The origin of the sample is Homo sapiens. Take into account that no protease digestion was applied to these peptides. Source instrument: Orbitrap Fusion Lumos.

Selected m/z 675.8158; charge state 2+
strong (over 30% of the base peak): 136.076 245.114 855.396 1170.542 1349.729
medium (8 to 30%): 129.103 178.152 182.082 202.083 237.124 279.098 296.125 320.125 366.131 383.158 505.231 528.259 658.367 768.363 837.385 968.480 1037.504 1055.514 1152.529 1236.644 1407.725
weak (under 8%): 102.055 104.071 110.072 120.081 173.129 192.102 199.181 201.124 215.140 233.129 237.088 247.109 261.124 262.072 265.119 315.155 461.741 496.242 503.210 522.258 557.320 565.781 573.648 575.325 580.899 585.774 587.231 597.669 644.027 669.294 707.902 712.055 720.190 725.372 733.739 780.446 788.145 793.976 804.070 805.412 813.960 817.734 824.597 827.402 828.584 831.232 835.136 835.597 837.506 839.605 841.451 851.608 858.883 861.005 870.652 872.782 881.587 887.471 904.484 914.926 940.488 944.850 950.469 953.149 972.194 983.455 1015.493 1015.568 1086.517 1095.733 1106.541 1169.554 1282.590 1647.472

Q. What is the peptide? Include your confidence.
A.
1. YTEKM(+15.99)VSISNY | very high, 99%

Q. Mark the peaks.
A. 182.082 [y1], 296.125 [y2], 383.158 [y3], 496.242 [y4], 1086.517 [y9], 265.119 [b2], 522.258 [b4], 669.294 [b5], 768.363 [b6], 855.396 [b7], 968.480 [b8], 1055.514 [b9], 528.259 [b9^2], 1169.554 [b10], 279.098 [y2-NH3], 366.131 [y3-NH3], 1170.542 [y10-NH3], 585.774 [y10-NH3^2], 247.109 [b2-H2O], 505.231 [b4-NH3], 837.385 [b7-H2O], 904.484 [b8-CH4SO], 950.469 [b8-H2O], 1037.504 [b9-H2O], 1152.529 [b10-NH3], 237.124 [a2], 827.402 [a7], 940.488 [a8], 173.129 [int SI-CO], 201.124 [int SI], 202.083 [int SN], 102.055 [imm. E], 136.076 [imm. Y]

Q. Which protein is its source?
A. Ribosomal RNA small subunit methyltransferase NEP1 (EMG1, Q92979), residues 212 to 222.

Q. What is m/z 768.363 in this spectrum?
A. The peak at m/z 768.363 is assigned to b6, which represents the first 6 residues (YTEKMV), charge 1+.